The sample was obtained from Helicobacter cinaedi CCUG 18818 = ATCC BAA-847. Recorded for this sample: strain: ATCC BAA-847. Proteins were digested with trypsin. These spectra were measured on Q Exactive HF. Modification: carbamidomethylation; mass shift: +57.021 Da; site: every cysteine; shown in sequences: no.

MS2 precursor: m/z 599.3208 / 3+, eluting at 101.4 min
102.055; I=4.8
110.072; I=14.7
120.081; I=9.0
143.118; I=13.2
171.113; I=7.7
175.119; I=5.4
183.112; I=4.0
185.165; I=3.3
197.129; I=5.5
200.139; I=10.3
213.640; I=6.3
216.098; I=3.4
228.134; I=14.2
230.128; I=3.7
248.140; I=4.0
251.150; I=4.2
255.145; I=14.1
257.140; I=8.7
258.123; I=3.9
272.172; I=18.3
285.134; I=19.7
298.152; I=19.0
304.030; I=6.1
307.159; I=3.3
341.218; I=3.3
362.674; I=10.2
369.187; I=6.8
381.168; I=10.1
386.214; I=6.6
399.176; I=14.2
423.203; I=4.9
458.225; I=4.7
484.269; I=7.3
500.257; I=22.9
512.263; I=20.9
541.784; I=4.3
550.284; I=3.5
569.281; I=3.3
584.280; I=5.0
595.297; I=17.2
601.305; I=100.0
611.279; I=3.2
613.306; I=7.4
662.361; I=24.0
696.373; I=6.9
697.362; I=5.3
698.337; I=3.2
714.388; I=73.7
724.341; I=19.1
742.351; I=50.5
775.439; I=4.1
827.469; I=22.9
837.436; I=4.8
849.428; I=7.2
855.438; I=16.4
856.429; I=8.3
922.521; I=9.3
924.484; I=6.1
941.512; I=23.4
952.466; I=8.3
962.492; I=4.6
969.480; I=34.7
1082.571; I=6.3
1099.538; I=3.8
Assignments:
601.305  y5+
714.388  y6+
742.351  b6+
969.480  b8+
941.512  y8+
500.257  y4+
827.469  y7+
512.263  b4+
285.134  b2+
724.341  b6-H2O+
298.152  b5-H2O++
272.172  y2+
595.297  b5-H2O+
855.438  b7+
110.072  immonium H
399.176  b3+
228.134  internal NI
255.145  y2-NH3+
200.139  internal NI-CO
362.674  b6-H2O++
381.168  b3-H2O+
120.081  immonium F
257.140  a2+
613.306  b5+
484.269  a4+
696.373  y6-H2O+
369.187  y3-NH3+
386.214  y3+
1082.571  b9+
924.484  y8-NH3+
175.119  y1+
697.362  y6-NH3+
584.280  y5-NH3+
102.055  immonium E
458.225  internal NITE
541.784  b9++
216.098  internal TN
307.159  b5++
341.218  internal INL
Proposed peptide: HFNITEINLLTNNPR, high
Modified residues: none
Chemical formula: C79H126N24O24
Monoisotopic mass: 1794.9377 Da
Error: +1.6 ppm
Intensity explained: 81%
Backbone bonds with an ion: 13 of 14
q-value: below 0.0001
Protein: GTP cyclohydrolase-2 (ribA, A0AAI8QH41)
Protein positions: 142-156